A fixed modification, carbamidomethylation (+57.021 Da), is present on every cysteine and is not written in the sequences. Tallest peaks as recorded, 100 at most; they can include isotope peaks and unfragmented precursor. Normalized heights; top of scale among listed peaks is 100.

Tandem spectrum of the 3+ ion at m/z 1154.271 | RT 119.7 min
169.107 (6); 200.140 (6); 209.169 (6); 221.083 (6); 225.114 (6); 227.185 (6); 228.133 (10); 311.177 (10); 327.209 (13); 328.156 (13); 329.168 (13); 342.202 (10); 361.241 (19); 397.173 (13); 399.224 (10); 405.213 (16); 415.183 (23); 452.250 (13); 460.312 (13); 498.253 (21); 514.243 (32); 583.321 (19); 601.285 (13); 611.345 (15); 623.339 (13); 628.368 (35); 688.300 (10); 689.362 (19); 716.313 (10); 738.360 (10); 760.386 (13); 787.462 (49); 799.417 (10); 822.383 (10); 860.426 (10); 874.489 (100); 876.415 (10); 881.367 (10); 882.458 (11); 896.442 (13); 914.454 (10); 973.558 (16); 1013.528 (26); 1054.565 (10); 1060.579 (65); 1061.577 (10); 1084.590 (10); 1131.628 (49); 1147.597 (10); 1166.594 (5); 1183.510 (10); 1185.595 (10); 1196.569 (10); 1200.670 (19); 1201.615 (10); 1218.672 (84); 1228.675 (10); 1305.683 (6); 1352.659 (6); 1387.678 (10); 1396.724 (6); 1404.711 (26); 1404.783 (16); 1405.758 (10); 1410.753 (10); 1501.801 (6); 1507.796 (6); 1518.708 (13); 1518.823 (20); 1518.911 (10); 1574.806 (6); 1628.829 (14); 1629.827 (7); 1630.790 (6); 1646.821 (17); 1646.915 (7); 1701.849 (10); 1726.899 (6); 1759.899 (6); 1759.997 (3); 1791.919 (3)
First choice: VSTLNINGDVAVNLSGFLQNWSASVSPTEVITK
ID confidence: high
Molecular formula: C153H246N40O51
Bond coverage: 16 of 32
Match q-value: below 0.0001
Protein: Uncharacterized protein lgals4 isoform X1 (lgals4, A0A9R0BD24)
Observed mass: 3459.791 Da
Residues the ladder does not order: V1-I6, N7-G8, A11-L14, S15-F17, Q19-N20, P27-E29, I31-K33
Annotated peaks: 200.140 (LN-CO internal); 228.133 (LN internal); 342.202 (EVI internal); 361.241 (y3); 405.213 (LSGF internal); 415.183 (SPTE internal); 460.312 (y4); 498.253 (b5-NH3); 611.345 (b6-NH3); 628.368 (b6); 787.462 (y7); 799.417 (b8); 874.489 (y8); 896.442 (b9-H2O); 914.454 (b9); 973.558 (y9); 1013.528 (b10); 1060.579 (y10); 1061.577 (y10 13C); 1131.628 (y11); 1166.594 (b12-NH3); 1200.670 (y12-H2O); 1201.615 (y12-NH3); 1218.672 (y12); 1387.678 (y13-NH3); 1404.711 (y13); 1410.753 (b14); 1628.829 (y15-H2O); 1629.827 (y15-H2O 13C); 1646.821 (y15); 1701.849 (b17); 1759.899 (y16)

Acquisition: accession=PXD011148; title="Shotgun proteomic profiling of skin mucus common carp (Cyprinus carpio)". Material from Cyprinus carpio was analysed. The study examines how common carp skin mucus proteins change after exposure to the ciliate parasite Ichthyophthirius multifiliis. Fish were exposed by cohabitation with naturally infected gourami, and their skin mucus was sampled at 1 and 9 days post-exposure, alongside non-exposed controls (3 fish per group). Recorded for this sample: material: skin mucus; treatment: Ichthyophthirius multifiliis exposure by cohabitation; time: 1 day post-exposure; group: exposed 1 day. The digest was prepared with trypsin. MS used: TripleTOF 5600.